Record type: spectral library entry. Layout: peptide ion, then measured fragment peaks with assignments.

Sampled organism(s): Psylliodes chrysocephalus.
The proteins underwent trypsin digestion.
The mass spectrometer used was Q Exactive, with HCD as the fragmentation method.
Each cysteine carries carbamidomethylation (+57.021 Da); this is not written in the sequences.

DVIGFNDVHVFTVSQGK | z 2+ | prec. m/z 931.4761
(129.10,23)[y1-H2O]  (130.09,16)[y1-NH3]  (133.04,18)  (136.08,20)  (147.11,33)[y1]  (174.09,15)
(187.11,80)[a2]  (202.08,50)  (204.13,60)[y2]  (215.10,100)[b2]  (218.06,13)  (246.18,21)
(259.10,25)  (276.13,24)  (289.10,18)  (298.18,17)  (314.18,12)[y3-H2O]  (315.17,20)[y3-NH3]
(328.19,27)[b3]  (332.19,25)[y3]  (385.21,52)[b4]  (391.14,11)  (409.24,29)  (419.13,23)
(419.23,100)[y4]  (434.17,21)[GFND internal]  (504.28,12)  (518.30,28)[y5]  (524.27,45)  (547.26,13)
(619.34,45)[y6]  (665.84,17)[y12²⁺]  (671.34,51)  (739.38,25)[y13²⁺]  (742.38,67)  (761.35,15)[b7]
(766.41,80)[y7]  (767.89,83)[y14²⁺]  (769.36,15)  (824.43,94)[y15²⁺]  (855.46,63)  (865.48,45)[y8]
(873.96,11)[y16²⁺]  (922.48,12)[precursor-H2O²⁺]  (922.97,30)[precursor-NH3²⁺]  (954.53,27)  (997.48,34)[b9]  (1002.54,85)[y9]
(1085.57,20)  (1096.54,31)[b10]  (1101.61,29)[y10]  (1200.60,15)  (1216.63,23)[y11]  (1243.61,20)[b11]
(1257.62,27)  (1314.64,81)  (1330.67,48)[y12]  (1425.69,39)  (1442.70,14)  (1443.71,22)[b13]
(1477.75,16)[y13]  (1534.77,56)[y14]  (1647.85,11)[y15]  (1659.79,11)
How sure: very strong

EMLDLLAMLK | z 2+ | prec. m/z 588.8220
(83.73,3)  (84.04,6)[immonium E-H2O]  (84.08,7)[immonium K-NH3]  (86.10,100)[immonium L/I]  (101.07,7)  (102.06,7)[a1]
(104.05,11)[immonium M]  (120.08,30)  (129.10,17)[y1-H2O]  (130.09,7)[y1-NH3]  (136.08,14)  (147.11,20)[y1]
(167.08,24)  (183.11,4)  (183.15,4)  (185.09,33)  (185.13,3)[LA internal]  (185.16,3)
(187.14,11)  (197.13,4)  (201.12,13)[LD-CO internal]  (203.10,3)  (215.08,6)  (215.14,11)
(217.14,6)  (219.11,7)  (227.17,4)[LL internal]  (228.13,3)  (229.12,21)[LD internal]  (233.10,46)[a2]
(235.09,4)  (243.08,9)[b2-H2O]  (243.13,6)  (249.16,3)  (260.20,16)[y2]  (261.09,21)[b2]
(272.17,10)  (290.15,3)  (300.15,7)  (305.12,8)  (316.17,10)[LAM internal]  (328.17,3)
(342.20,8)[LDL internal]  (343.16,3)  (348.15,3)  (353.18,4)  (356.16,12)[b3-H2O]  (391.24,17)[y3]
(413.24,11)[DLLA internal]  (425.19,8)  (441.79,3)  (462.28,26)[y4]  (471.19,19)[b4-H2O]  (490.23,6)
(490.31,19)  (526.32,3)  (544.27,10)  (560.30,2)  (575.36,23)[y5]  (584.27,3)[b5-H2O]
(657.36,4)  (688.44,18)[y6]  (803.47,40)[y7]  (916.55,24)[y8]
How sure: very strong

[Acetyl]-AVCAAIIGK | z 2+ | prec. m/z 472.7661
(70.07,47)  (72.08,100)[immonium V]  (74.06,3)  (84.05,6)  (84.08,9)[immonium K-NH3]  (86.10,71)[immonium L/I]
(110.07,6)  (114.06,6)[b1]  (117.10,9)  (120.08,52)  (129.10,17)[y1-H2O]  (130.09,6)[y1-NH3]
(133.04,17)[immonium C(cam)]  (136.08,17)  (143.12,14)  (147.11,12)[y1]  (169.13,17)  (171.11,10)
(175.12,15)  (183.11,5)  (183.15,8)  (197.13,27)  (200.14,6)  (201.12,25)
(204.13,29)[y2]  (211.14,6)  (213.12,18)[b2]  (217.13,44)  (228.13,8)  (229.12,5)
(229.15,3)  (230.15,8)  (232.11,6)  (233.16,6)  (245.13,27)  (258.16,6)
(260.11,12)  (282.15,6)  (300.20,16)  (300.70,22)  (303.11,13)[CAA internal]  (305.11,11)
(314.69,13)  (317.22,21)[y3]  (331.18,4)  (353.18,6)  (366.71,14)[y7²⁺]  (374.23,5)
(416.19,7)  (416.25,12)  (422.76,22)  (430.30,8)[y4]  (444.19,8)[b4]  (501.34,15)[y5]
(502.34,6)  (531.32,7)  (572.38,29)[y6]  (599.39,46)  (600.39,61)  (628.38,15)
(661.36,9)  (732.41,30)[y7]  (747.46,19)  (844.51,8)
How sure: very strong

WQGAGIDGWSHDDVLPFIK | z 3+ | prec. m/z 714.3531
(147.11,18)[y1]  (159.09,100)[immonium W]  (170.06,84)  (173.13,5)  (181.06,5)  (187.09,14)
(197.13,7)  (199.18,8)  (201.12,4)  (204.11,31)  (215.12,7)  (215.14,23)
(217.13,8)[PF-CO internal]  (225.10,6)[SH internal]  (225.12,7)  (227.10,4)  (243.13,7)  (245.13,15)[PF internal]
(260.20,18)[y2]  (271.18,5)  (287.15,6)[a2]  (298.12,38)[b2-NH3]  (312.16,5)  (315.14,24)[b2]
(338.11,6)  (356.15,6)  (358.21,9)[LPF internal]  (372.17,8)[b3]  (382.21,6)  (407.27,5)[y3]
(504.32,61)[y4]  (542.29,8)[y9²⁺]  (585.34,4)  (585.81,7)[y10²⁺]  (586.32,5)  (617.40,8)[y5]
(646.32,7)  (703.00,7)  (707.36,19)[y12²⁺]  (752.69,10)  (764.88,15)[y13²⁺]  (811.51,5)
(821.41,5)[y14²⁺]  (831.51,4)[y7]  (849.93,17)[y15²⁺]  (885.45,7)[y16²⁺]  (894.42,6)  (913.96,38)[y17²⁺]
(946.53,12)[y8]  (969.48,29)[y18-NH3²⁺]  (997.63,5)  (1025.43,5)  (1083.59,9)[y9]  (1084.58,4)
(1128.53,5)  (1170.61,16)[y10]  (1195.53,5)[b11]  (1197.72,4)  (1210.52,7)  (1321.56,5)
(1323.60,20)  (1434.63,11)  (1528.75,7)[y13]  (1529.73,4)
How sure: very strong